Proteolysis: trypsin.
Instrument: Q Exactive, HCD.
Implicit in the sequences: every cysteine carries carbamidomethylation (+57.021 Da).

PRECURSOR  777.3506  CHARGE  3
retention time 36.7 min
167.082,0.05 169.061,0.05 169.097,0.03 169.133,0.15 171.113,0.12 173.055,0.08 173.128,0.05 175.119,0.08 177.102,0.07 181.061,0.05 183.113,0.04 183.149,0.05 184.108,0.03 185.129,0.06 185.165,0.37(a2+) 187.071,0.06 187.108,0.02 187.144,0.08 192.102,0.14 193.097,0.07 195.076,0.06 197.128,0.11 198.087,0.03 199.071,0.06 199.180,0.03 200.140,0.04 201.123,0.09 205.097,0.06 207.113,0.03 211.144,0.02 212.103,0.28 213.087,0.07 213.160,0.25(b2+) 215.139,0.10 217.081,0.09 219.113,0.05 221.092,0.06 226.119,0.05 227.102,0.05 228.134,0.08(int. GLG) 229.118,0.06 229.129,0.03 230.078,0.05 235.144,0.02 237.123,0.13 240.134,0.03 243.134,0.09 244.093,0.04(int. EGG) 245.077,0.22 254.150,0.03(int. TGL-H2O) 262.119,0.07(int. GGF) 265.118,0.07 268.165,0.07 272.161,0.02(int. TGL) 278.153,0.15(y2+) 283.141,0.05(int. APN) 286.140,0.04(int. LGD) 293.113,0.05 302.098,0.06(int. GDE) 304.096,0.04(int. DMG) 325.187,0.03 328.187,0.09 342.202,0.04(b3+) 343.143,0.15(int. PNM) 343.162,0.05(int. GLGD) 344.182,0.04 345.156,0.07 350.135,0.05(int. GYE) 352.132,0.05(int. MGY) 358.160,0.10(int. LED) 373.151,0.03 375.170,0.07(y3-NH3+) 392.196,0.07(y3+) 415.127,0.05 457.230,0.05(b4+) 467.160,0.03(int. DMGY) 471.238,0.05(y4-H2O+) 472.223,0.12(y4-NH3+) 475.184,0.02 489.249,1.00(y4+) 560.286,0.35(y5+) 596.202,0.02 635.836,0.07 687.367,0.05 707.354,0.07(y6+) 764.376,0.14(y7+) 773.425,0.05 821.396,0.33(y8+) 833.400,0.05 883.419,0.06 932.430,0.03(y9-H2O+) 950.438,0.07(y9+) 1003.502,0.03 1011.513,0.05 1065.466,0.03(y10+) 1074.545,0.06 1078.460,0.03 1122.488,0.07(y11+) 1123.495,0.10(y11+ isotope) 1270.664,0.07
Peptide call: VLEDMGYETGLGDEGGFAPNMK, 99%
Modified residues: none; Error: +2.5 ppm; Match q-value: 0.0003; Precursor neutral mass: 2329.030 Da; Order taken from the database: V1-L2, M5-L11, M21-K22